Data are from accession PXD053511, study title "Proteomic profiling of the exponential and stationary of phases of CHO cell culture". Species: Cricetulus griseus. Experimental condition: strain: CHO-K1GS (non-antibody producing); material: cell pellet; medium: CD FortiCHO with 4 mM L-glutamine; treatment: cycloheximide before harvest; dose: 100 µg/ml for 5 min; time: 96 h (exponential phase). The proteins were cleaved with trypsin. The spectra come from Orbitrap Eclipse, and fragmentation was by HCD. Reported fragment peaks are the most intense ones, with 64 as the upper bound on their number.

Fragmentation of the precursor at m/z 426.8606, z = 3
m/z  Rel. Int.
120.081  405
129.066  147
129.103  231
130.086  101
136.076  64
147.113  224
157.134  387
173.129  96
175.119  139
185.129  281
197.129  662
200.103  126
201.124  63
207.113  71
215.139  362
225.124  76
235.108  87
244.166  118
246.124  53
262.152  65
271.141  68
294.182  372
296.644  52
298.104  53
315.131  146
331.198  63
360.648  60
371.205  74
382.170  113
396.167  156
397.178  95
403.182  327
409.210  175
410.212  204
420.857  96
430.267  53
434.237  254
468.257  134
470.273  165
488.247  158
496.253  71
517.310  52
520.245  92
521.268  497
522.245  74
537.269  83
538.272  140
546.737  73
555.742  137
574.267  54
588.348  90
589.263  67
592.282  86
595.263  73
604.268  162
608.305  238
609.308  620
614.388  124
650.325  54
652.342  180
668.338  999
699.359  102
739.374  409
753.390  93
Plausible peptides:
1. APSSLAPEPESR plus a calcium ion in place of two protons (+37.947 Da), site not determined	low
Interpreted peaks: 175.119 (y1), 262.152 (y2), 488.247 (y4), 555.742 (y10++), 604.268 (y11++), 403.182 (y11+++), 546.737 (y10-H2O++), 595.263 (y11-H2O++), 420.857 (precursor-H2O+++)